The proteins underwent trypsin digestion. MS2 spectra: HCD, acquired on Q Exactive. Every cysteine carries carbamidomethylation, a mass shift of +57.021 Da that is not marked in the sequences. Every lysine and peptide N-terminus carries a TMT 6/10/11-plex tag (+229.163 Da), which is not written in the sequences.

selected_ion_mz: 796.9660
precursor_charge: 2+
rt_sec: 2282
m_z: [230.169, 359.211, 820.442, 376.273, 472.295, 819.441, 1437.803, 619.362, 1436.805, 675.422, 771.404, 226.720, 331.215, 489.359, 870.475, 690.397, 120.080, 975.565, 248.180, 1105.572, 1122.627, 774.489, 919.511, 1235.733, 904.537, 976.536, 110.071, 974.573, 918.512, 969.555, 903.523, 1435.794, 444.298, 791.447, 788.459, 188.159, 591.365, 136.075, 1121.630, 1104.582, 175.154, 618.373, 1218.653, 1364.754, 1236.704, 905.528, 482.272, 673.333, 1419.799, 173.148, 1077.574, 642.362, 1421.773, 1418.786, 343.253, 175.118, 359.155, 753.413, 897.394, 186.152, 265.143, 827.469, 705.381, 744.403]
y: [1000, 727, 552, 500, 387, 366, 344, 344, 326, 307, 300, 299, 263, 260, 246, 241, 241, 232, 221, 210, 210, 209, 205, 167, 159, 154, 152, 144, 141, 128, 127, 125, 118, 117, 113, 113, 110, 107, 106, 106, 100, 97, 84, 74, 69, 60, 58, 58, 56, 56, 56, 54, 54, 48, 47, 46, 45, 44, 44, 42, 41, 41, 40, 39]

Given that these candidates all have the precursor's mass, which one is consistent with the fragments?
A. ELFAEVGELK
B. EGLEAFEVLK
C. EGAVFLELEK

Option A. The b and y ion matches total 14 for A, 4 for B and 3 for C.

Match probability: 99%
Ion assignments: 120.080 = imm(F); 230.169 = whole tag; 331.215 = a(1); 359.211 = b(1); 376.273 = y(1); 444.298 = a(2); 472.295 = b(2); 489.359 = y(2); 591.365 = a(3); 619.362 = b(3); 675.422 = y(4); 690.397 = b(4); 774.489 = y(5); 788.459 = p-NH3 2+; 791.447 = a(5); 819.441 = b(5); 903.523 = y(6); 918.512 = b(6); 974.573 = y(7); 1104.582 = b(8); 1121.630 = y(8)